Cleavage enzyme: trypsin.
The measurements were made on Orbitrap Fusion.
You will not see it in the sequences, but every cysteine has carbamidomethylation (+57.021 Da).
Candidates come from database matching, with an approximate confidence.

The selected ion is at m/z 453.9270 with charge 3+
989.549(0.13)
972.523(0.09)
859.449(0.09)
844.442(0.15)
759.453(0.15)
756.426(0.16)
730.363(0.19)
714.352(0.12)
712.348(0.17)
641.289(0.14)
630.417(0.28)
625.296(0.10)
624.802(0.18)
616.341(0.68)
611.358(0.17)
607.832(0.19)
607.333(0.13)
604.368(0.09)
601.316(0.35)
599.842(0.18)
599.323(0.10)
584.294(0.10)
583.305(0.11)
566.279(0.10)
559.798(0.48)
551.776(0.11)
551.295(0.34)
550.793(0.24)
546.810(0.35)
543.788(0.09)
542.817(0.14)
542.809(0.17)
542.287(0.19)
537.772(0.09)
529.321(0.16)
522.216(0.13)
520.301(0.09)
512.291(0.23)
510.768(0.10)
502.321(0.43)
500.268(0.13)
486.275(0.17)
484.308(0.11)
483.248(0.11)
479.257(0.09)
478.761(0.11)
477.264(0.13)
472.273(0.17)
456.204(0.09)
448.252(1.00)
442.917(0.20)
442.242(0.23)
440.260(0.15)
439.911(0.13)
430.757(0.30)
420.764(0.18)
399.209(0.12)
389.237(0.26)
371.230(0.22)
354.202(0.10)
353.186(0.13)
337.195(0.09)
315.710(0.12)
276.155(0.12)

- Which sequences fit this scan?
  {"KIEETEKLIEK": "99%"}

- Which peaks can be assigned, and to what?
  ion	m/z
y2	276.155
y5²⁺	315.710
b3-NH3	354.202
b3	371.230
y3	389.237
y7²⁺	430.757
p-NH3³⁺	448.252
a4	472.273
b8-H2O²⁺	477.264
b4-NH3	483.248
y4-H2O	484.308
b8²⁺	486.275
b4	500.268
y4	502.321
b9²⁺	542.817
y9-H2O²⁺	550.793
y9-NH3²⁺	551.295
y9²⁺	559.798
b5-H2O	583.305
b5-NH3	584.294
b5	601.316
b10²⁺	607.333
y10-NH3²⁺	607.832
y10²⁺	616.341
y5	630.417
b6-H2O	712.348
b6	730.363
y6	759.453
y8-NH3	972.523
y8	989.549